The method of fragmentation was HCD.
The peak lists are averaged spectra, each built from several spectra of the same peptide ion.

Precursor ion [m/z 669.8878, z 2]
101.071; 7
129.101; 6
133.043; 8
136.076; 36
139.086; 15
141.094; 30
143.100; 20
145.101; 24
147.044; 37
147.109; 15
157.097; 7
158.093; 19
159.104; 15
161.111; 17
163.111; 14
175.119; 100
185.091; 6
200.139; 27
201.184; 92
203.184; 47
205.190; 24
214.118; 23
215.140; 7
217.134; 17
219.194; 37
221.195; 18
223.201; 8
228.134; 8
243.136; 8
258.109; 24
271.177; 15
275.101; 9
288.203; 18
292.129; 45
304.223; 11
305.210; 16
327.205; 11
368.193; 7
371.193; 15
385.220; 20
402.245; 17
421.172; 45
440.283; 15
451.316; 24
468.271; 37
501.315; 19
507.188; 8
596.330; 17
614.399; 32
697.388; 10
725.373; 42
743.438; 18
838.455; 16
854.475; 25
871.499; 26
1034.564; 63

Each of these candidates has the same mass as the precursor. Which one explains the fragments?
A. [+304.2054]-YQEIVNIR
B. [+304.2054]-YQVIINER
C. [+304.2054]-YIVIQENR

A, peptide [+304.2054]-YQEIVNIR. b and y ions with a match: 11 for A, 5 for B and 3 for C.

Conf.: 0.99
Marked peaks:
* 101.07 = immonium Q
* 136.08 = immonium Y
* 158.09 = y(1)-17
* 175.12 = y(1)
* 200.14 = int. NI-28
* 214.12 = int. VN
* 215.14 = int. EI-28
* 228.13 = int. NI
* 243.14 = int. EI
* 258.11 = int. QE
* 271.18 = y(2)-17
* 288.20 = y(2)
* 305.21 = cleaved tag
* 327.21 = int. IVN
* 371.19 = int. QEI
* 385.22 = y(3)-17
* 402.25 = y(3)
* 440.28 = a(1)
* 468.27 = b(1)
* 501.32 = y(4)
* 596.33 = b(2)
* 614.40 = y(5)
* 697.39 = a(3)
* 725.37 = b(3)
* 743.44 = y(6)
* 838.46 = b(4)
* 854.48 = y(7)-17
* 871.50 = y(7)